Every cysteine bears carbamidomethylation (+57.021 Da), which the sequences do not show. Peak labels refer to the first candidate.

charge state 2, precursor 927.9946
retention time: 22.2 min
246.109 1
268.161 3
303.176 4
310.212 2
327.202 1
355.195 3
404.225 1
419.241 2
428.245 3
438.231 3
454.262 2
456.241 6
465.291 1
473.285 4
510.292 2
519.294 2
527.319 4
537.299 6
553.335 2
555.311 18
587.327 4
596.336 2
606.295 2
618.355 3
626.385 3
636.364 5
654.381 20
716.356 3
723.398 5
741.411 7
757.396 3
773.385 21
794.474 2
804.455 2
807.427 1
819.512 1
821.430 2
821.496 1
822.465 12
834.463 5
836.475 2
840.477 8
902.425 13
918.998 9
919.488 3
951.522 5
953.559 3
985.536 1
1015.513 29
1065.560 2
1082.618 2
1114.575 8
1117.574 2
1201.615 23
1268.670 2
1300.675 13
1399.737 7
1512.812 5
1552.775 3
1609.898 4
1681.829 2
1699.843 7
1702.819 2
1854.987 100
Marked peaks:
303.176 y2 +QR
473.285 y4 +AV
587.327 y5 +N
716.356 y6 +E
773.385 y7 +G
902.425 y8 +E
1015.513 y9 +L
1114.575 y10 +V
1201.615 y11 +S
1300.675 y12 +V
1399.737 y13 +V
1512.812 y14 +I
1609.898 y15 +P
246.109 b3 +TSG
456.241 b5 +PI
555.311 b6 +V
654.381 b7 +V
741.411 b8 +S
840.477 b9 +V
953.559 b10 +L
1082.618 b11 +E
1268.670 b13 +GE
438.231 b5-H2O
537.299 b6-H2O
636.364 b7-H2O
723.398 b8-H2O
822.465 b9-H2O
428.245 a5
527.319 a6
626.385 a7
918.998 precursor-H2O++
919.488 precursor-NH3++
1854.987 precursor
310.212 internal PIV
355.195 internal SGPI
Peptide call: TSGPIVVSVLEGENAVQR
Match confidence: firm
PTMs: none
Precursor error: -5.4 ppm
Matched intensity: 85%
Observed mass: 1853.975 Da
Stretches of unproven order: T1-G3, A15-V16, Q17-R18

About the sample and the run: The proteins were cleaved with trypsin. Data were collected on timsTOF Pro.